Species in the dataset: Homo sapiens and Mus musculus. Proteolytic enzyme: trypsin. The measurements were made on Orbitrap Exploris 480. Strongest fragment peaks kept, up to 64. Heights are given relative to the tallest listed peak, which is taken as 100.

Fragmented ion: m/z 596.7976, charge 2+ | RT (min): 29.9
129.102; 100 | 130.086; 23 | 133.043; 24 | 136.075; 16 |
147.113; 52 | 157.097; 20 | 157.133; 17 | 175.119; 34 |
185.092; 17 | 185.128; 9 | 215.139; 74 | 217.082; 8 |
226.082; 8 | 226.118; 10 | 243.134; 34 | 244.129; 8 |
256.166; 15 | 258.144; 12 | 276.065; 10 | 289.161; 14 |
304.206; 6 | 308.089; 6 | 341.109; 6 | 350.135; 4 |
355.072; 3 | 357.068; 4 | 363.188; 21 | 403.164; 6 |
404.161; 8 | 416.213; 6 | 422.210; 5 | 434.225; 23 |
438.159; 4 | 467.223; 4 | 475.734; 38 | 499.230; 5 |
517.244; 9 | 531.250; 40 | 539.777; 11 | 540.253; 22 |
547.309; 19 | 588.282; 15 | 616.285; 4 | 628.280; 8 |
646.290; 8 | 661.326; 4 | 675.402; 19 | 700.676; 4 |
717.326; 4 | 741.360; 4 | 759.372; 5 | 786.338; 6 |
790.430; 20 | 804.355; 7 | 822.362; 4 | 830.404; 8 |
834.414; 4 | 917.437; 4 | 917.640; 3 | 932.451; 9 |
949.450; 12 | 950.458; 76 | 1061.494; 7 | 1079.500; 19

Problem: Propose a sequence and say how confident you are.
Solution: LEC[+57.0215]DKLASEK 99%

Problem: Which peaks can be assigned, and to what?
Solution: y1-H2O (129.102), y1-NH3 (130.086), C(cam) immonium (133.043), y1 (147.113), int. LA-CO (157.133), int. LA (185.128), a2 (215.139), int. SE (217.082), b2 (243.134), int. DK (244.129), y2-H2O (258.144), int. C[+57.0215]D (276.065), y3 (363.188), b3 (403.164), int. C[+57.0215]DK (404.161), y4-H2O (416.213), y4 (434.225), y8-NH3²⁺ (467.223), y8²⁺ (475.734), int. C[+57.0215]DKL (517.244), y9-H2O²⁺ (531.250), y9²⁺ (540.253), y5 (547.309), parent-NH3²⁺ (588.282), b5-H2O (628.280), b5 (646.290), y6 (675.402), b6-H2O (741.360), b6 (759.372), y7 (790.430), b7 (830.404), b8 (917.437), y8-H2O (932.451), y8 (950.458), y9-H2O (1061.494), y9 (1079.500)

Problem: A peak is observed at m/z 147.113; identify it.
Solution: m/z 147.113 corresponds to y1, i.e. the last residue (K), charge 1+.

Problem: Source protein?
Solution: TLE family member 5 (TLE5, Q08117, Homo sapiens), residues 45 to 54 (other genes whose proteins hold it: 1).

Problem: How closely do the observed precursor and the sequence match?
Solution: The calculated m/z comes out at 596.7975, for an error of +0.1 ppm.